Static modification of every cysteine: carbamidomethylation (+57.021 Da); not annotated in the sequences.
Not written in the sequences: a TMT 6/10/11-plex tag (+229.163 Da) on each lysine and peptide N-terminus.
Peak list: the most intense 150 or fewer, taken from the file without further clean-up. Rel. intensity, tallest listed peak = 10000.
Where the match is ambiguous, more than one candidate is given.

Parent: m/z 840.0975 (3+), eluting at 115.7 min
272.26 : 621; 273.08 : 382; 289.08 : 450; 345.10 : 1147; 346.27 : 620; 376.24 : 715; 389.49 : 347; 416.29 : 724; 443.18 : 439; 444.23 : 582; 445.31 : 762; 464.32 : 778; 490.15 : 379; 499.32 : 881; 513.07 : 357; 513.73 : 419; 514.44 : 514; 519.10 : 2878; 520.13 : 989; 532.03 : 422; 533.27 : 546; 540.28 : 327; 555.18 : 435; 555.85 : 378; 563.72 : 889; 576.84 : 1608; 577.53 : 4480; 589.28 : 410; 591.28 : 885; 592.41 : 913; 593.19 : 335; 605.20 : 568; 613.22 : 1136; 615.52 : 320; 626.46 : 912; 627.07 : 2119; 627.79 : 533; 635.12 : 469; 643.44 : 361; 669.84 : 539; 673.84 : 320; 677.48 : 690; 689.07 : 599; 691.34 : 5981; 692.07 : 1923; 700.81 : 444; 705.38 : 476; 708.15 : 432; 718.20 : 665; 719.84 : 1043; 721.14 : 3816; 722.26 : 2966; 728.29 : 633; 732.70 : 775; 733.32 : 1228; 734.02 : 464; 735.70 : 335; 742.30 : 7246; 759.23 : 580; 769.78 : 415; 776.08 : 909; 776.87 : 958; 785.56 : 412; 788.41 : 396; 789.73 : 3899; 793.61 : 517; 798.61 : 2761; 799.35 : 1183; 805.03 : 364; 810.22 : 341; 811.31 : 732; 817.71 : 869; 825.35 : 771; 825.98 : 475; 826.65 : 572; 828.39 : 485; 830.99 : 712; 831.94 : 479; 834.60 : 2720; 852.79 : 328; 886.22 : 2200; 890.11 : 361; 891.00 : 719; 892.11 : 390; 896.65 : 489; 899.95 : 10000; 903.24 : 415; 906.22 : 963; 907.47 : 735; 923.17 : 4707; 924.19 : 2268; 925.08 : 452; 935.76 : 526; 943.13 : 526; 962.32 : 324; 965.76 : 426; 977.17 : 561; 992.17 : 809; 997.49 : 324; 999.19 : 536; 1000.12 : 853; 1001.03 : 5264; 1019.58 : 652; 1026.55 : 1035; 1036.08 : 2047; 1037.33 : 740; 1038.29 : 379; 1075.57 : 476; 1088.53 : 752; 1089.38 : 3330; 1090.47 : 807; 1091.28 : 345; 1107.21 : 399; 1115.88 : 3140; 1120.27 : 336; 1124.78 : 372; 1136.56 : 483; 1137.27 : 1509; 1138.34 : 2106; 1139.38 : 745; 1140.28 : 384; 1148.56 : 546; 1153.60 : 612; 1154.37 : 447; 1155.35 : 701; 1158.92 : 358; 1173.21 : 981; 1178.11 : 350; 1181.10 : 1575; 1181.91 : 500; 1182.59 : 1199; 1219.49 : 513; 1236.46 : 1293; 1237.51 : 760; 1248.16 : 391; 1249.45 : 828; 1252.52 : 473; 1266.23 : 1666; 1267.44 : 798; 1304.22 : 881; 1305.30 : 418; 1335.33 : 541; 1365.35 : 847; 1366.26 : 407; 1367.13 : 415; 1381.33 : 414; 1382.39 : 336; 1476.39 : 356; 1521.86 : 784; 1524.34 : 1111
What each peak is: y4 at 519.10 | y6 +SD at 721.14 | y8 +SD at 923.17 | y10 +TI at 1137.27 | y11 +E at 1266.23 | y12 +V at 1365.35 | b8²⁺ at 577.53 | b9 +V at 1252.52 | b10²⁺ +E at 691.34 | b11²⁺ +T at 742.30 | b12²⁺ +I at 798.61 | b14²⁺ +SD at 899.95 | b18²⁺ at 1115.88 | y8-NH3 at 906.22 | b2-NH3 at 555.18 | b11-NH3²⁺ or b11-H2O²⁺ at 733.32 | b12-H2O²⁺ or b12-NH3²⁺ at 789.73 | y4 M+1 at 520.13 | y8 M+1 at 924.19 | y12 M+1 at 1366.26
Leading candidate: WRPSIGVQVETISDSDTENR
Estimated probability: 99%
Mods: only the fixed ones | Formula: C104[13C]4H173N30[15N]O38 | Calculated monoisotopic mass: 2517.2662 Da | Error: +1.8 ppm | Bond coverage: 8 of 19 | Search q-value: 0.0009

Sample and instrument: Species in the dataset: Homo sapiens and Mus musculus. The proteins underwent trypsin digestion. Tandem mass spectra were obtained by CID. Fragments were measured at unit resolution, so match them within 0.5 m/z.